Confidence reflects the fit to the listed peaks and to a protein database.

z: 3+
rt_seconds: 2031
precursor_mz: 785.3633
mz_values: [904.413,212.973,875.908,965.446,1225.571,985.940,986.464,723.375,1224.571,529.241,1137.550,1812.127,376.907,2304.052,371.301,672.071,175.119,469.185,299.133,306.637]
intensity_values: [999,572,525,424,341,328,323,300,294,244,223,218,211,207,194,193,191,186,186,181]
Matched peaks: 175.119 -> y1 +R, 965.446 -> y8, 1137.550 -> y10 +TA, 1224.571 -> y11 +S, 875.908 -> y16^2+, 904.413 -> y17^2+ +G, 985.940 -> y18^2+ +Y, 529.241 -> b6-H2O, 299.133 -> internal PNS, 1225.571 -> y11 M+1
Candidates:
* TGGPAYGPNSDLSTASETESEKR | 90%
Mods: none
Formula: C96H152N28O41
Calculated monoisotopic mass: 2353.0670 Da
Precursor error: +0.5 ppm
Matched intensity: 59%
Backbone bonds with an ion: 7 of 22
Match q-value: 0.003
Stretches of unproven order: T1-A5, P8-L12, T14-A15, S16-K22

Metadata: The sample comes from Bos taurus. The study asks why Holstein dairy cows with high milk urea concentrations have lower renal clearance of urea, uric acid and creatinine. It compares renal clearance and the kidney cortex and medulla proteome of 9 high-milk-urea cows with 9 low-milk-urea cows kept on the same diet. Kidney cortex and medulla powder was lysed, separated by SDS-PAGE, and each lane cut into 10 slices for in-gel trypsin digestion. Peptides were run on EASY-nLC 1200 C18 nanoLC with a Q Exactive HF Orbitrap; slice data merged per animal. Protease: trypsin. Acquisition instrument: Q Exactive HF.